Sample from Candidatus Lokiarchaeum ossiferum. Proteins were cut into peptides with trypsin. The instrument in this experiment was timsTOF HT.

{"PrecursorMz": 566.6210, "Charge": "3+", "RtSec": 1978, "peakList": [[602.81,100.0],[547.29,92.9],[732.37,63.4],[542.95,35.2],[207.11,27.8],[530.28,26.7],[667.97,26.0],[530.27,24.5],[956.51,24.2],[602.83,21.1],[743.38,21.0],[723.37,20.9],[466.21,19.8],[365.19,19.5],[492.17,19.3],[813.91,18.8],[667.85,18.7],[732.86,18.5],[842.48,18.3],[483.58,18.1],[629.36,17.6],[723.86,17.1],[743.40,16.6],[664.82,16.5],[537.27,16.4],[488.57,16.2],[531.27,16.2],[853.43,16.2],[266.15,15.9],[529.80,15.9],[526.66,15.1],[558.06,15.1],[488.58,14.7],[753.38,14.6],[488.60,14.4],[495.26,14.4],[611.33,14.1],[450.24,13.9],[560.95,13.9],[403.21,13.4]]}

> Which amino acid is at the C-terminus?
Arginine, written R.

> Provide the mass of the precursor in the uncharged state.
The value is 1696.841 Da, the product of (m/z − 1.00728) and 3.

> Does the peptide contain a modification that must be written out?
The answer is no.

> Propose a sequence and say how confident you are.
AYELQHNVNVHFAR
Match confidence: near certain, 99%
Close rivals: none

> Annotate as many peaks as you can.
207.11 (a2), 530.28 (y4), 542.95 (y13^3), 547.29 (y9^2), 560.95 (precursor-NH3^3), 602.81 (y10-NH3^2), 611.33 (y10^2), 629.36 (y5), 667.85 (y11^2), 723.37 (y12-H2O^2), 723.86 (y12-NH3^2), 732.37 (y12^2), 743.40 (y6), 753.38 (b13-H2O^2), 813.91 (y13^2), 842.48 (y7), 956.51 (y8)